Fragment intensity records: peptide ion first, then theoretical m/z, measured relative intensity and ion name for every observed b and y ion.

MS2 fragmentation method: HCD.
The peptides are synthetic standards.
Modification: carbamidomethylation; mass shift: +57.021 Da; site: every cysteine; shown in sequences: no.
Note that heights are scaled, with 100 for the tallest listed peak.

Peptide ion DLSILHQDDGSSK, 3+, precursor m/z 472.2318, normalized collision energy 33
<pre>
	mz=986.45 | rel=17 | id=y9
	mz=873.37 | rel=35 | id=y8
	mz=736.31 | rel=38 | id=y7
	mz=608.25 | rel=20 | id=y6
	mz=593.79 | rel=98 | id=y11^2+
	mz=550.27 | rel=14 | id=y10^2+
	mz=493.73 | rel=71 | id=y9^2+
	mz=493.23 | rel=15 | id=y5
	mz=437.19 | rel=100 | id=y8^2+
	mz=378.20 | rel=26 | id=y4
	mz=321.18 | rel=3 | id=y3
	mz=316.15 | rel=6 | id=b3
	mz=234.14 | rel=18 | id=y2
	mz=229.12 | rel=35 | id=b2
	mz=147.11 | rel=28 | id=y1
</pre>

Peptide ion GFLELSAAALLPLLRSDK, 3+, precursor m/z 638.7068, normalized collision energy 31
<pre>
	mz=1354.81 | rel=4 | id=y13
	mz=1267.77 | rel=3 | id=y12
	mz=1196.74 | rel=8 | id=y11
	mz=1125.70 | rel=14 | id=y10
	mz=1054.66 | rel=18 | id=y9
	mz=941.58 | rel=27 | id=y8
	mz=860.45 | rel=2 | id=b9
	mz=855.51 | rel=13 | id=y16^2+
	mz=828.49 | rel=100 | id=y7
	mz=798.97 | rel=23 | id=y15^2+
	mz=734.45 | rel=27 | id=y14^2+
	mz=731.44 | rel=2 | id=y6
	mz=677.91 | rel=22 | id=y13^2+
	mz=634.39 | rel=8 | id=y12^2+
	mz=618.36 | rel=4 | id=y5
	mz=598.87 | rel=7 | id=y11^2+
	mz=563.35 | rel=4 | id=y10^2+
	mz=505.27 | rel=4 | id=y4
	mz=471.29 | rel=3 | id=y8^2+
	mz=447.22 | rel=8 | id=b4
	mz=414.75 | rel=10 | id=y7^2+
	mz=349.17 | rel=1 | id=y3
	mz=318.18 | rel=16 | id=b3
	mz=205.10 | rel=31 | id=b2
	mz=147.11 | rel=5 | id=y1
</pre>

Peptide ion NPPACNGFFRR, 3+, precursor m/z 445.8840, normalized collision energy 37
<pre>
	mz=562.77 | rel=100 | id=y9^2+
	mz=514.25 | rel=54 | id=y8^2+
	mz=478.73 | rel=22 | id=y7^2+
	mz=398.71 | rel=5 | id=y6^2+
	mz=380.19 | rel=3 | id=b4
	mz=341.69 | rel=3 | id=y5^2+
	mz=309.16 | rel=3 | id=b3
	mz=212.10 | rel=7 | id=b2
	mz=175.12 | rel=52 | id=y1
</pre>